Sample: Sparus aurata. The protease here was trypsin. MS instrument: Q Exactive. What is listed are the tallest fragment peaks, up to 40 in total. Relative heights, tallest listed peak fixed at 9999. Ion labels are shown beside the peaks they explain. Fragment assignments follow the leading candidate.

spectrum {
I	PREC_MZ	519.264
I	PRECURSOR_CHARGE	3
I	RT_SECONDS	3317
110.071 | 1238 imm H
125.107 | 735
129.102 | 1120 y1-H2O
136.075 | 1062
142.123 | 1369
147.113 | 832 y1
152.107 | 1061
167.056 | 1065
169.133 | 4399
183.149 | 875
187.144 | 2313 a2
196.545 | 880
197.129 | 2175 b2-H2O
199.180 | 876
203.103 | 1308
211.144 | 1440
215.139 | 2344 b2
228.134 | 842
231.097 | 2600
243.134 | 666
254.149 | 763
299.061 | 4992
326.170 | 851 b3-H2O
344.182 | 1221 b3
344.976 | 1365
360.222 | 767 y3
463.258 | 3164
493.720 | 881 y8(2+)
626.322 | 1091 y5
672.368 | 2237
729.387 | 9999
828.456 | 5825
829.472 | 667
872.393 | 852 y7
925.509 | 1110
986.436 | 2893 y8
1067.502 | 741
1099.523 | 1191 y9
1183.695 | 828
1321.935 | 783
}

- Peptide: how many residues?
  Residue count: 13.

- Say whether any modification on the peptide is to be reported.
  Modifications to report: none.

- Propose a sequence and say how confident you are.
  LTEIINMDHENVK (prob. 99%)
Likely interfering peptide: IPVGPETLGR [z=2] - b2 at 211.144, y6 at 672.368, y7 at 729.387, y8 at 828.456, y9 at 925.509